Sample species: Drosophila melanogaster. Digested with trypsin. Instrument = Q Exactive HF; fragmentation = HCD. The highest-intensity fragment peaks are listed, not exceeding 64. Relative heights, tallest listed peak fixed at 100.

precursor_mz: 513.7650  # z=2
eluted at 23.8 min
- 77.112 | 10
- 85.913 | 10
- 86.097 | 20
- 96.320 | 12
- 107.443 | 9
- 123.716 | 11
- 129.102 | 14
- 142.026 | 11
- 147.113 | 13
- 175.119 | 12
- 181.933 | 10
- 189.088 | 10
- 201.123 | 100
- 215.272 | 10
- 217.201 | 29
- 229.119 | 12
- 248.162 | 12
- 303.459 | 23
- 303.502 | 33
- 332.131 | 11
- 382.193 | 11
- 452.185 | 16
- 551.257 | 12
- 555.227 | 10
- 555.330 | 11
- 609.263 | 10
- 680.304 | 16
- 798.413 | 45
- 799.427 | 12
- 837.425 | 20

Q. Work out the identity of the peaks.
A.
| m/z | ion |
|---|---|
| 147.113 | y1 +K |
| 248.162 | y2 +T |
| 555.330 | y5 +HAV |
| 798.413 | y7 +DQ |
| 229.119 | b2 +DI |
| 609.263 | b5 +DQH |
| 680.304 | b6 +A |
| 129.102 | y1-H2O |
| 201.123 | a2 |
| 86.097 | imm(L/I) |

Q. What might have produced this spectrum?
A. DIDQHAVTK (very high)